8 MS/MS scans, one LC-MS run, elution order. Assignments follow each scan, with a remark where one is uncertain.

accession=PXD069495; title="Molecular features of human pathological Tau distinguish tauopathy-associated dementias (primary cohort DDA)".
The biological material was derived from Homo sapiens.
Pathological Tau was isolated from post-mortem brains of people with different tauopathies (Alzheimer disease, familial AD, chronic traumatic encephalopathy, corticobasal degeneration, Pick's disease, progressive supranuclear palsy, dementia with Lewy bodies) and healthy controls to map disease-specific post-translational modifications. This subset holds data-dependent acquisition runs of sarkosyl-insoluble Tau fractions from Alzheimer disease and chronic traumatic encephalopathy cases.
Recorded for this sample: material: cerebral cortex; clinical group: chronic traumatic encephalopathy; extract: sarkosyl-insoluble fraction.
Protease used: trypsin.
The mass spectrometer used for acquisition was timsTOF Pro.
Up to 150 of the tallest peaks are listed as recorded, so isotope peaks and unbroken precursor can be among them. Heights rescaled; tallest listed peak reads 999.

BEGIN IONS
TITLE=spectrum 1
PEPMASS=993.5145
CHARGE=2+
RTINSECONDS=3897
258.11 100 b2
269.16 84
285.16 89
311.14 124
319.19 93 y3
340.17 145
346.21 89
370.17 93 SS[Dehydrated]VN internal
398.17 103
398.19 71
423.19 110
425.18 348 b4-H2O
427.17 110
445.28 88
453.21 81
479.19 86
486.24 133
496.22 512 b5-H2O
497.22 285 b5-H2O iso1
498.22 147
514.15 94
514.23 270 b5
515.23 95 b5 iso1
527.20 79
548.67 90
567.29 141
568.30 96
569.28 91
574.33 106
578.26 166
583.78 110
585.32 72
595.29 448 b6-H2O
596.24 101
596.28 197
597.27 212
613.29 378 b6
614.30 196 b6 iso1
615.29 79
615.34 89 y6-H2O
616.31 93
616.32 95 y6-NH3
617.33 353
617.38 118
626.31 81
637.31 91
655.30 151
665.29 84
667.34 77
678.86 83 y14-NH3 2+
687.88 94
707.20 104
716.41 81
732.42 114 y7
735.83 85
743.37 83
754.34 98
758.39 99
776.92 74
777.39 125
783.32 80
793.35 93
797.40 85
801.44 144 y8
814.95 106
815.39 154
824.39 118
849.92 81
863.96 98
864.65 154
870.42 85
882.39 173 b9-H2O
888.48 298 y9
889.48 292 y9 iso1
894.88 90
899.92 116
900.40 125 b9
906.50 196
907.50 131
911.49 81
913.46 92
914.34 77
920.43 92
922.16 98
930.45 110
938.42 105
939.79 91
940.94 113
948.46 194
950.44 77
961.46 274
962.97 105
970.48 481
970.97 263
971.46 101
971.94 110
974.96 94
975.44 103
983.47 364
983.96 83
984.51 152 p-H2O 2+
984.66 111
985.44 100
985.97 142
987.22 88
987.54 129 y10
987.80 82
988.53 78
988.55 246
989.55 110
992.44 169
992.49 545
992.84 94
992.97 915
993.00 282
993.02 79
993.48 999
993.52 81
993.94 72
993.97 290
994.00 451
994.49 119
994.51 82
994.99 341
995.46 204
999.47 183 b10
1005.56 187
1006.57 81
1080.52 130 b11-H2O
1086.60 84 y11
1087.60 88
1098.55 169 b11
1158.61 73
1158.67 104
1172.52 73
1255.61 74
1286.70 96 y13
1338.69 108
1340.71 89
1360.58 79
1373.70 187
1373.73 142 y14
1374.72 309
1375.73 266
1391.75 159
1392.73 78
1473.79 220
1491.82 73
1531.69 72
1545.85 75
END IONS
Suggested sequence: EQANAVSEAVVSS[Dehydrated]VNTVATK (prob. 0.50) / EQANAVSEAVVSSVNT[Dehydrated]VATK (prob. 0.25) / EQANAVSEAVVS[Dehydrated]SVNTVATK (prob. 0.10)
The peaks do not settle the modification site.

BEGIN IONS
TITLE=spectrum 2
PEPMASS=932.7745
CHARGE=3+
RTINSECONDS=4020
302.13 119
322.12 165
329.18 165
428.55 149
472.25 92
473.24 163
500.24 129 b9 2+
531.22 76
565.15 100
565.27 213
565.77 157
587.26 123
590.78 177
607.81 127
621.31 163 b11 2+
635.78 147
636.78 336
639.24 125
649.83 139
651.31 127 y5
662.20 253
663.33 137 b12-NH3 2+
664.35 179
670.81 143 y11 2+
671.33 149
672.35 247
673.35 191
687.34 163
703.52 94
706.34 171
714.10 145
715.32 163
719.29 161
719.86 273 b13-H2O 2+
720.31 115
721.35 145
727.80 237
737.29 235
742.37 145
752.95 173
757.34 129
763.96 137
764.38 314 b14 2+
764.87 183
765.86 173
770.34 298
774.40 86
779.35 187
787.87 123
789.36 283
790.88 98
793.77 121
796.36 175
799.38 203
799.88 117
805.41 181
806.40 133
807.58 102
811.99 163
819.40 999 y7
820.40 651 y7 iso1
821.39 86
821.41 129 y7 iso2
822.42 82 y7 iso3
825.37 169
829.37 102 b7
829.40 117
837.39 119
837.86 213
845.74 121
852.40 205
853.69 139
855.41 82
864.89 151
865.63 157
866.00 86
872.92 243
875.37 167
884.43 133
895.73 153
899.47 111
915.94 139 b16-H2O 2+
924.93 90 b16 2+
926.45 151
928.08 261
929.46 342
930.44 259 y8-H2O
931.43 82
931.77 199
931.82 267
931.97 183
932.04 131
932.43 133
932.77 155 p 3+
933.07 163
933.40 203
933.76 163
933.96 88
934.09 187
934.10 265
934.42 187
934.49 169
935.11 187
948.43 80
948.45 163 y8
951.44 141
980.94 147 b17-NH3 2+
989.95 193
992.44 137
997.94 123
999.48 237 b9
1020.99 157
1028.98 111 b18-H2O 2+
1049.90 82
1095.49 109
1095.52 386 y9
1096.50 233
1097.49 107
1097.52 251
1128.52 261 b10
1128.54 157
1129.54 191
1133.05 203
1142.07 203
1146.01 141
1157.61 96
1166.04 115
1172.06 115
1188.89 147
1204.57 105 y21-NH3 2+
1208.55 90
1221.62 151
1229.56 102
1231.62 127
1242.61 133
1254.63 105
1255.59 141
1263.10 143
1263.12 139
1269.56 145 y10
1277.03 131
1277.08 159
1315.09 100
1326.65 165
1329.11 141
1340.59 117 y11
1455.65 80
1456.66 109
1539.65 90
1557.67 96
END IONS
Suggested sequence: AYHEQLSVAEITNAC[Propionamide]FEPANQM[Dioxidation]VK (prob. 0.35)

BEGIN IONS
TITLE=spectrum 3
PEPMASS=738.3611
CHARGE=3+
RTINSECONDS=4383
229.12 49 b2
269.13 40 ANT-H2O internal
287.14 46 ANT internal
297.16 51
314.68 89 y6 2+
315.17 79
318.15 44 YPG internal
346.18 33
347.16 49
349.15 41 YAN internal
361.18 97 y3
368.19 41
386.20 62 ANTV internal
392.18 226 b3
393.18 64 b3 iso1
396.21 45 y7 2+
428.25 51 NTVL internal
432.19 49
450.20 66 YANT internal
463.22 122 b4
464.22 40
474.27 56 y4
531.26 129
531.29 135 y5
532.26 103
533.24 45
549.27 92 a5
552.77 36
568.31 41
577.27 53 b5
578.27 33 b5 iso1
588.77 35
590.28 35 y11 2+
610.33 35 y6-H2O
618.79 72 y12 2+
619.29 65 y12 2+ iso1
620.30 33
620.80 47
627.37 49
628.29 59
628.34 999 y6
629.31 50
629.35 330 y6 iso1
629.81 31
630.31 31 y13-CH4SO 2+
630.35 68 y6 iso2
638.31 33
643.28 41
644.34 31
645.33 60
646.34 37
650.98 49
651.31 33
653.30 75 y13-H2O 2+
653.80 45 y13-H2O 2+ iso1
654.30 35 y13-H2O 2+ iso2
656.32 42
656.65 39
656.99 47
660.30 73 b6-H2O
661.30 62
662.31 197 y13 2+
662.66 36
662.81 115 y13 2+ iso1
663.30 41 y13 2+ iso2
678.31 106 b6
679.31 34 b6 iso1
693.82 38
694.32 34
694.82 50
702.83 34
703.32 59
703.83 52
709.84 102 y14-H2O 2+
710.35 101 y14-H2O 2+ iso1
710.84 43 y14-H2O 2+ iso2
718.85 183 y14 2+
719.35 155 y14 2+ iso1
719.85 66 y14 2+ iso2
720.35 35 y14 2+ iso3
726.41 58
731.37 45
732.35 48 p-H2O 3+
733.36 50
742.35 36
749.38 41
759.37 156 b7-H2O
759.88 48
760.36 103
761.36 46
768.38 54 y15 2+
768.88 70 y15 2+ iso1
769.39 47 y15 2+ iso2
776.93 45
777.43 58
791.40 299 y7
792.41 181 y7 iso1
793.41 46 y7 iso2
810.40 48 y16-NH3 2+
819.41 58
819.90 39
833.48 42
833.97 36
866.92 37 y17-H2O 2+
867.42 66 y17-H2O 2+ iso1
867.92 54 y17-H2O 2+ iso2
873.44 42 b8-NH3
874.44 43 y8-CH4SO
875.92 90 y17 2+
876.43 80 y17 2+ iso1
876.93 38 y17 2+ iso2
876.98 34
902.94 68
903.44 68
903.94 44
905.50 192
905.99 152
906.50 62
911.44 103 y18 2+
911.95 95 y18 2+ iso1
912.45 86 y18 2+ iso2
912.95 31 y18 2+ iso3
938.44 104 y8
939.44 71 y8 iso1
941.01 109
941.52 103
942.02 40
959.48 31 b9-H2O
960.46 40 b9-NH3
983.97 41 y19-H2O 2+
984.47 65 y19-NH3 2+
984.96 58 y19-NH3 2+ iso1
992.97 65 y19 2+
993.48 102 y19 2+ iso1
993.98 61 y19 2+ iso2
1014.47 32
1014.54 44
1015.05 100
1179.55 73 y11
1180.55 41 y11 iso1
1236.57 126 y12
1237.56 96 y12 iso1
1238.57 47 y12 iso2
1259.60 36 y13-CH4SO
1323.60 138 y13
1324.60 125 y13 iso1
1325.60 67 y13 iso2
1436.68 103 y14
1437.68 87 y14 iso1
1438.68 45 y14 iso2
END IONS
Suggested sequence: DLYANTVLSGGT[Dehydrated]TM[Oxidation]YPGIADR (prob. 0.45) / DLYANTVLSGGTT[Dehydrated]M[Oxidation]YPGIADR (prob. 0.45)
The peaks do not settle the modification site.

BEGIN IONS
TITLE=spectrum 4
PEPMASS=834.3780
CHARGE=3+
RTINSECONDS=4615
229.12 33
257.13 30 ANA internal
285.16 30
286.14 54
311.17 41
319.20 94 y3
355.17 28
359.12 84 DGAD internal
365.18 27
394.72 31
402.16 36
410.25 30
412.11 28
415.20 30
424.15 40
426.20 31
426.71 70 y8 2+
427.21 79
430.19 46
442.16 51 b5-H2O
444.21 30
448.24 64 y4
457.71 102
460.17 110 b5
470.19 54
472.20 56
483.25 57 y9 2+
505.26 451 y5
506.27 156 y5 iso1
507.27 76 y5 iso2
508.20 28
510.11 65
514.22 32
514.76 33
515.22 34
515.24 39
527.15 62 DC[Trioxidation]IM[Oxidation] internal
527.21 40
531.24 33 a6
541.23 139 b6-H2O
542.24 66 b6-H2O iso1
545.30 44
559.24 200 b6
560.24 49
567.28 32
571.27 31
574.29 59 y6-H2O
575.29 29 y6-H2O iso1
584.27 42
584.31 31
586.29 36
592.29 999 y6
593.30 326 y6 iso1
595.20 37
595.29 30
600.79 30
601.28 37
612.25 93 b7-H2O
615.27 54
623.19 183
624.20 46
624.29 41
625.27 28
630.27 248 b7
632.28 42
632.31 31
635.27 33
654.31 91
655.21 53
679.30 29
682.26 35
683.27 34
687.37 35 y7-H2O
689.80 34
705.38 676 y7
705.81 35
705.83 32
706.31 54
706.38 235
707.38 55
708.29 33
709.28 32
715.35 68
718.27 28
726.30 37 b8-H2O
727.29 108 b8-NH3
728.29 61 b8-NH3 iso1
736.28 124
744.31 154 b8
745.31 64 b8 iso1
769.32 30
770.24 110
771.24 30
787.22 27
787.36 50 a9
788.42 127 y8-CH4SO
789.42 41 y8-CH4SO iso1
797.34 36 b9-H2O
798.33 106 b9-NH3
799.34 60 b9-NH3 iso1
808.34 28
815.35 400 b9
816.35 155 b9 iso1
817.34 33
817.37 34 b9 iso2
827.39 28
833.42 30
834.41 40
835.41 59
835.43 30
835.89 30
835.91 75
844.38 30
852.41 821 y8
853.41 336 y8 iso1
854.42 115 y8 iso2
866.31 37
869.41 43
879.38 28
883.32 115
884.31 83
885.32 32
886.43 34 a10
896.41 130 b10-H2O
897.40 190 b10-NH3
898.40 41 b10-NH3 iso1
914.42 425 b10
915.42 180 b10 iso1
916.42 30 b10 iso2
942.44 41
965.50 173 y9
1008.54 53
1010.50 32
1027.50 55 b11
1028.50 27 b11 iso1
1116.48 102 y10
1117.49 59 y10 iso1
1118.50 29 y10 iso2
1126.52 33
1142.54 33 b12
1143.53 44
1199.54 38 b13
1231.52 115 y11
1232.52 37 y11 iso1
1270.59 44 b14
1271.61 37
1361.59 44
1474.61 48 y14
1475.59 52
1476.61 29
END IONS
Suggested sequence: AEGSDVANAVLDGADC[Trioxidation]IM[Oxidation]LSGETAK (prob. 0.90)
Protein's organism: Homo sapiens
Stretches of unproven order: A1-D5, T23-K25

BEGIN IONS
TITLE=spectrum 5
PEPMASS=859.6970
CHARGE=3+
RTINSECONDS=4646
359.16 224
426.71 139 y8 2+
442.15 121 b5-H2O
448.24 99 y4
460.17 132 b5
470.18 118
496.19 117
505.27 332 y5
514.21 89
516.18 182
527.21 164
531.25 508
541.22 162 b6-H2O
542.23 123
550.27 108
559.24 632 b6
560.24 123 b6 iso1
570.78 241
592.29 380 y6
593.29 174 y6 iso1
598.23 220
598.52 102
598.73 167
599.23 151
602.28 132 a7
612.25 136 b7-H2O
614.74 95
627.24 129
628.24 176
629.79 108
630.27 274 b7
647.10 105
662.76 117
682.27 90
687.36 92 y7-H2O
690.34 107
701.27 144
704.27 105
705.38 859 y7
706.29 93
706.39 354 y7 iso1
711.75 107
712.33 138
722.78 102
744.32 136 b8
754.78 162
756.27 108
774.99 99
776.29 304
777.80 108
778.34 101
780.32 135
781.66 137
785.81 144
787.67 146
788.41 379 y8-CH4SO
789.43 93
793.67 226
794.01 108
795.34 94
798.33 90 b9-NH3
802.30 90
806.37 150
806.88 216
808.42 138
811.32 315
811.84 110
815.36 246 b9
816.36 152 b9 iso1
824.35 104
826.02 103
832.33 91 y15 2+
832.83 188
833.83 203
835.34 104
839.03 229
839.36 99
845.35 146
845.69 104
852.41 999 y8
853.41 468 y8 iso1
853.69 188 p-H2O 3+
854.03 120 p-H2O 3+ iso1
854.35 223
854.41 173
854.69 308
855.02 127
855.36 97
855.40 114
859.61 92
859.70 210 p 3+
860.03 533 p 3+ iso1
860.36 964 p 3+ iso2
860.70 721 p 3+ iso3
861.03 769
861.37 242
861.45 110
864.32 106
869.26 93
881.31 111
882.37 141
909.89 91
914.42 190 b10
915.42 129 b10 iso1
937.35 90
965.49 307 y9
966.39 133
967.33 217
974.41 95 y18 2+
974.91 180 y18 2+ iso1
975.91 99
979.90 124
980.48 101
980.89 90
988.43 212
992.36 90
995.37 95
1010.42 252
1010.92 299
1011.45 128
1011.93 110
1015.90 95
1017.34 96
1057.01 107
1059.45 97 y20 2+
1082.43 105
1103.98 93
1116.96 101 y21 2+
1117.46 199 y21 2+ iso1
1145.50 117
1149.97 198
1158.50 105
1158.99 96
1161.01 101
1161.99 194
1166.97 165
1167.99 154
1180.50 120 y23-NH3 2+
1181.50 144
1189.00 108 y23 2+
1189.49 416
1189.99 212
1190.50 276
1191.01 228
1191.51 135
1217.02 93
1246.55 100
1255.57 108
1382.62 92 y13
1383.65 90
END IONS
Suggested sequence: AEGSDVANAVLDGADC[Propionamide]IM[Oxidation]LSGETAK plus an iron(III) ion in place of three protons (+52.911 Da), site not determined (prob. 0.90)
Protein's organism: Homo sapiens

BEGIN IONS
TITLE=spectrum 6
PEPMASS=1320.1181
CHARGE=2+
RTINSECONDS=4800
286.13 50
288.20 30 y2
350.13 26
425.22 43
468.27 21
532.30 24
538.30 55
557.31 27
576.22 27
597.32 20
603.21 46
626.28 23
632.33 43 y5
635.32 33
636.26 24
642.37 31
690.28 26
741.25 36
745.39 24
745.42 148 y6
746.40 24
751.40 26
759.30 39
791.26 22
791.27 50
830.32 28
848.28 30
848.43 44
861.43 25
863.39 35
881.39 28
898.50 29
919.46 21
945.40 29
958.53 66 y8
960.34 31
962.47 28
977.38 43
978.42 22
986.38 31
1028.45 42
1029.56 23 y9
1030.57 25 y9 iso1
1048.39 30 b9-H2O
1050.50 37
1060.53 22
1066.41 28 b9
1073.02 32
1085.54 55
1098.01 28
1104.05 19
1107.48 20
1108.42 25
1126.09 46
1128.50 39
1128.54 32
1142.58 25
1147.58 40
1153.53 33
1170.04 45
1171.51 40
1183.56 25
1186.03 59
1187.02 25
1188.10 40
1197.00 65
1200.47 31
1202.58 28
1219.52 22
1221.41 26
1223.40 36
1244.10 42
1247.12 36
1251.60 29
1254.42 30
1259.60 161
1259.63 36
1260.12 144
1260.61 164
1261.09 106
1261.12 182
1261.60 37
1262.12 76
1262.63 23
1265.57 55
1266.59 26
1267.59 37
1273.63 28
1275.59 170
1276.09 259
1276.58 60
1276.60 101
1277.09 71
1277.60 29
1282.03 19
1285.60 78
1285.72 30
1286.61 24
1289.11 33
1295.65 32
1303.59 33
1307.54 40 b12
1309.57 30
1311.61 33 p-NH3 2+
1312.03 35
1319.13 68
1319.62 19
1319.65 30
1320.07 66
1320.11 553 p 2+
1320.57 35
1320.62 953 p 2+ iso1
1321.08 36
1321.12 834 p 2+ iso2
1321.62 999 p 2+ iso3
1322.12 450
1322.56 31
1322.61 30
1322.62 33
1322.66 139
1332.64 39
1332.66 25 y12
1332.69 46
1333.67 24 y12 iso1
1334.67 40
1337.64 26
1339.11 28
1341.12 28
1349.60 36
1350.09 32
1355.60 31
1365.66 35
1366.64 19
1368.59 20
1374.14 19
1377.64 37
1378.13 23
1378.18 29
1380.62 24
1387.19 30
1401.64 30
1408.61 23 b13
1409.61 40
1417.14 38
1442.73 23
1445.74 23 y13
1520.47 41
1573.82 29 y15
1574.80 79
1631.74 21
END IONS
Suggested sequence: LNEDM[Dioxidation]AC[Propionamide]SVAGITSDANVLTNELR (prob. 0.40)

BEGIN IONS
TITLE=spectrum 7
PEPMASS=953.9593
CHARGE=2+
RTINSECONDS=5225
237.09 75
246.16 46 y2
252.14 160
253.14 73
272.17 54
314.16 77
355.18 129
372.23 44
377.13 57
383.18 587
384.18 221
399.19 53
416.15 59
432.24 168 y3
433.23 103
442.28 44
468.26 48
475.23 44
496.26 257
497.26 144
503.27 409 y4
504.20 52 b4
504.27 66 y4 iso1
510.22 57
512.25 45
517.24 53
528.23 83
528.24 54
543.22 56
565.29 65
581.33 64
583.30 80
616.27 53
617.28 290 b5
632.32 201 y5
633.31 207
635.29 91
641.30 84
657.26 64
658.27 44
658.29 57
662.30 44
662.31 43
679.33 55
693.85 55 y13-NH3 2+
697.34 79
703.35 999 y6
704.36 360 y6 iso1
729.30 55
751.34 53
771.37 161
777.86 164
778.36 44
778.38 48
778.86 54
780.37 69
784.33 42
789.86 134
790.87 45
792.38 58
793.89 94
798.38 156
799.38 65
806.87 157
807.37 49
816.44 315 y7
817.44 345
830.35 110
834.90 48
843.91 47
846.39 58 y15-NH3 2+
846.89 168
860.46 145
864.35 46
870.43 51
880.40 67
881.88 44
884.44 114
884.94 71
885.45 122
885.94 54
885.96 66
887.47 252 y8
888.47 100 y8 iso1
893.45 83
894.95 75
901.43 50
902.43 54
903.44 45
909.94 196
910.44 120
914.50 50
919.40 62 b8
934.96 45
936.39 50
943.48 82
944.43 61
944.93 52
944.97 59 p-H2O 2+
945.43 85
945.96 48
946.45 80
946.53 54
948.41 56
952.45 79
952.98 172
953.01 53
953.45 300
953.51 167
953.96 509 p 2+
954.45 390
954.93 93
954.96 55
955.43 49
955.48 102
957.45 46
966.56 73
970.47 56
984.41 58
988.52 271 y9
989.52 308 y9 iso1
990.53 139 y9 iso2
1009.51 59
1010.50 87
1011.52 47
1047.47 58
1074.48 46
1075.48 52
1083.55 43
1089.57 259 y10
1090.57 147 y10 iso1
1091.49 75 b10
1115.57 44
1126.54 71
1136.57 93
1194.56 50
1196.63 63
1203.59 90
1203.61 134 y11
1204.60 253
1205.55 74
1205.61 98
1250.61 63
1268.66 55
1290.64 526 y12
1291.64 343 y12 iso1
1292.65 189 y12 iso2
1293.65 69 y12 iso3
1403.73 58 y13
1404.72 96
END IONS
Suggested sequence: [Formyl]-AVC[Propionamide]MLSNTTAIAEAWAR (prob. 0.80)

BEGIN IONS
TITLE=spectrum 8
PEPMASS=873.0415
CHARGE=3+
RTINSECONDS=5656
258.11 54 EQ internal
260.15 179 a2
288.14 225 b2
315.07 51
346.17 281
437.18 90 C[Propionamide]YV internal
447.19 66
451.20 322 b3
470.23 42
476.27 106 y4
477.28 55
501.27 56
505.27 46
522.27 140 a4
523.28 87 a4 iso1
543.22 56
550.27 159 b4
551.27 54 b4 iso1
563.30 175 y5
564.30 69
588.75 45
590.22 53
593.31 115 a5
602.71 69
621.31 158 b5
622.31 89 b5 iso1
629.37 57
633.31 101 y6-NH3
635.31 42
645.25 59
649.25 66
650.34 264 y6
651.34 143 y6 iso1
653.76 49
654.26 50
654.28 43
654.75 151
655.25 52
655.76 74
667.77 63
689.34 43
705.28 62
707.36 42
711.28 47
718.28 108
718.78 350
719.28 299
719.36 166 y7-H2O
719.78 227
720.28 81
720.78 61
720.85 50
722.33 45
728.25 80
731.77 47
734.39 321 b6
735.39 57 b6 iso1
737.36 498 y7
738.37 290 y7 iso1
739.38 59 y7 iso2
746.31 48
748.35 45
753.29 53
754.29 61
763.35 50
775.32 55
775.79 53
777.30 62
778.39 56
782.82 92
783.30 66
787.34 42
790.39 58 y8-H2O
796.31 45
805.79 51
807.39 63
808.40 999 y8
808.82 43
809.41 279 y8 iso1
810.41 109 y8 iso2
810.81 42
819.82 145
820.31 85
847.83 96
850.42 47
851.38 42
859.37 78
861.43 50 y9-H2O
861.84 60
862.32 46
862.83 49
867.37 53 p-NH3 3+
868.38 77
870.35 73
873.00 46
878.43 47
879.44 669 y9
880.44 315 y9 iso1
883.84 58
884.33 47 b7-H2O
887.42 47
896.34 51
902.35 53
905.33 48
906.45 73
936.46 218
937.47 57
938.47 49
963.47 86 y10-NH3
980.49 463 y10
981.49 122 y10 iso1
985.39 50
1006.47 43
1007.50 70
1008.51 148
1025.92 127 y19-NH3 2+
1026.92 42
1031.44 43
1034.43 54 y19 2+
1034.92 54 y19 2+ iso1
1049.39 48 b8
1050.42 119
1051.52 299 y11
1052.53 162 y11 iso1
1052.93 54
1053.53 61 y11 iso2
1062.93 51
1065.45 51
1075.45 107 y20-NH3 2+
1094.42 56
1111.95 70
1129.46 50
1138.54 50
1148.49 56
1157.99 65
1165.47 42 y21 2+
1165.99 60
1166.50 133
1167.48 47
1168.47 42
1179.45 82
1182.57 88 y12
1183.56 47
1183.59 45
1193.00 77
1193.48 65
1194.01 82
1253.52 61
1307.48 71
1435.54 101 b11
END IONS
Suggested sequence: LC[Propionamide]YVALDFEQEMATAASSSSLEK with an iron(III) ion in place of three protons (+52.911 Da); the site is not settled (prob. 0.90)